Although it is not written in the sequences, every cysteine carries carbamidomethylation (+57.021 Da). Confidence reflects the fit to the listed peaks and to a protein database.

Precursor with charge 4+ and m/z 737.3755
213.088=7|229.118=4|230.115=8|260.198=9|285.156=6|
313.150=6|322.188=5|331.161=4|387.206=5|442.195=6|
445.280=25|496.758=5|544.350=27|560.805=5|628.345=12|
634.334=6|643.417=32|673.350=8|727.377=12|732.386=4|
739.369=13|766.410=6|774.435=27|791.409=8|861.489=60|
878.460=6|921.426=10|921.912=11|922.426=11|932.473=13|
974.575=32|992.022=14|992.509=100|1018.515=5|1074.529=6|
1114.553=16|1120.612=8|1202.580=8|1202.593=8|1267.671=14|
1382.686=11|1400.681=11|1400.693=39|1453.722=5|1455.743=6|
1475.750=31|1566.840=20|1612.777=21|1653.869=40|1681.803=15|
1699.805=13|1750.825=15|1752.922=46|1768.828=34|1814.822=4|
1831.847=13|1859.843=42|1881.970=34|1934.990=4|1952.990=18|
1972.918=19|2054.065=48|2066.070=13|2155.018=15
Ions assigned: y2 at 260.198; y4 at 445.280; y5 at 544.350; y6 at 643.417; y8 at 861.489; y9 at 974.575; b3 at 322.188; b10 at 1074.529; b11 at 1202.593; b13 at 1400.693; b15 at 1612.777; b16 at 1699.805; b17 at 1859.843; b18 at 1972.918; b13-H2O at 1382.686; b16-H2O at 1681.803; b17-H2O++ at 921.426; b17-NH3++ at 921.912; b20-H2O at 2155.018; a17 at 1831.847; internal VGQ at 285.156; internal CIL at 387.206
Possible sequences: {"IAHSITAQDHQPTPDSCILSMVVGQLK": 0.99}
Modified residues: only the fixed ones | Elemental formula: C126H208N36O41S2 | Monoisotopic mass: 2945.4739 Da | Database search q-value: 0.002 | Organism: Danio rerio

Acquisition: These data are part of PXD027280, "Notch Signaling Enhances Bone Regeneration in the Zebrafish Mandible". In terms of species, the sample is from Danio rerio. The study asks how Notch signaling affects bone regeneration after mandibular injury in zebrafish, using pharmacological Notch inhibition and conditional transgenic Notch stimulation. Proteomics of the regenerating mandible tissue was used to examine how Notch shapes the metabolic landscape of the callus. Sample details: material: regenerating mandible tissue. Digestion: trypsin. MS/MS acquired on Q Exactive HF. Where isotope peaks gave a fragment's charge, it was converted to its singly charged m/z.